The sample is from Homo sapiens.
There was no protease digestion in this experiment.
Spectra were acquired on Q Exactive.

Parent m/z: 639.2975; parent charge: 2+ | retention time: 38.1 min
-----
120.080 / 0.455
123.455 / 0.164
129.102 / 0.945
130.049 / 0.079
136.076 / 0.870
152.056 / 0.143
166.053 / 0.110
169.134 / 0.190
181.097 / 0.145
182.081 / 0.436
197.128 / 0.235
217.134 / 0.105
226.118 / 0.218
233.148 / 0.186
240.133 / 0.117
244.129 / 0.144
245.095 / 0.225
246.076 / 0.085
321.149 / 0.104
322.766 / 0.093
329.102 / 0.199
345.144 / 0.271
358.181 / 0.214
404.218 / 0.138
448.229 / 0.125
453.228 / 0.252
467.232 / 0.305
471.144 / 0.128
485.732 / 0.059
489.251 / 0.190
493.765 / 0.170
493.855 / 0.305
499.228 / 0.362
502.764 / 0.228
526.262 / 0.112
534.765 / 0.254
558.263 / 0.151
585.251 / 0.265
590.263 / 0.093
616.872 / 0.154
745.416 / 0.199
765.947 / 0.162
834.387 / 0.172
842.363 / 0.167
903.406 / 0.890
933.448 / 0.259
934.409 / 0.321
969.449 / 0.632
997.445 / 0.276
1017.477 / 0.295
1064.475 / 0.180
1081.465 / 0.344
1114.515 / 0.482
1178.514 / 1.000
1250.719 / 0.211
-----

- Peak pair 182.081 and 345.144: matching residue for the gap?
  The residue matching the gap of 163.063 is tyrosine (Y), residue mass 163.063.

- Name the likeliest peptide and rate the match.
  VPFKQGM(ox)EYY (prob. 0.99)

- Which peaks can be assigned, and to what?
  120.080: F immonium
136.076: Y immonium
169.134: a2
182.081: y1
197.128: b2
345.144: y2
467.232: b8(2+)
933.448: b8
1081.465: y8
1114.515: y9-CH4SO
1178.514: y9